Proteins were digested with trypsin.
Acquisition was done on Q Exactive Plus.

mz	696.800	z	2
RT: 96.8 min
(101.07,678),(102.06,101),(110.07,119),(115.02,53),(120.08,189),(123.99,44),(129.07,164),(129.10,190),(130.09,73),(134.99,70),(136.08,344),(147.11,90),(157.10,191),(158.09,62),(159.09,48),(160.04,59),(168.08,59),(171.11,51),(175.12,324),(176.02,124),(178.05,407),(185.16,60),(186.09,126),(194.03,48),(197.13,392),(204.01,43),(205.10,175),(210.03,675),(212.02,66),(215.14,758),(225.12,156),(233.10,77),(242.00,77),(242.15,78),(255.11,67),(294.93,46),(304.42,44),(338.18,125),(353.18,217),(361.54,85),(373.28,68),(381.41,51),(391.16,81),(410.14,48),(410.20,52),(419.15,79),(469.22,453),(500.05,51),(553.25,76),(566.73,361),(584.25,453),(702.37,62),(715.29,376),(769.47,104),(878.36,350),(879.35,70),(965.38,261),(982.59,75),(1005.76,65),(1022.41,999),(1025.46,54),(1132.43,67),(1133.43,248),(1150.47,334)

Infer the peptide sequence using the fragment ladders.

Converting the precursor at m/z 696.800 (2+) to neutral mass gives 1391.585 Da.

The y series goes from the C-terminus, and its starting value is water plus a proton (19.018):
y1 175.12: +156.10 = R
y2 338.18: +163.06 = Y
y3 469.22: +131.04 = M
y4 584.25: +115.03 = D
y5 715.29: +131.04 = M
y6 878.36: +163.07 = Y
y7 965.38: +87.02 = S
y8 1022.41: +57.03 = G
y9 1150.47: +128.06 = Q
Gap from the last y ion to MH+: 242.12 = tentatively E + L/I, or K + N, order unknown

So far the sequence reads <242.12>QGSYMDMYR, with masses in place of the unread parts.

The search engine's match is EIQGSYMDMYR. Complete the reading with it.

EI accounts for the 242.12 gap (calc. 242.127).
Whole peptide: calculated 1391.585 Da, measured 1391.585.

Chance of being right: 99%
Assigned peaks:
1022.41,y(8)
215.14,a(2)
101.07,Imm-Q
584.25,y(4)
469.22,y(3)
715.29,y(5)
566.73,y(9)-H2O²⁺
878.36,y(6)
136.08,Imm-Y
1150.47,y(9)
175.12,y(1)
965.38,y(7)
1133.43,y(9)-NH3
353.18,b(3)-H2O
225.12,b(2)-H2O
186.09,internal QG
338.18,y(2)
102.06,a(1)
242.15,internal IQ
158.09,y(1)-NH3
410.20,b(4)-H2O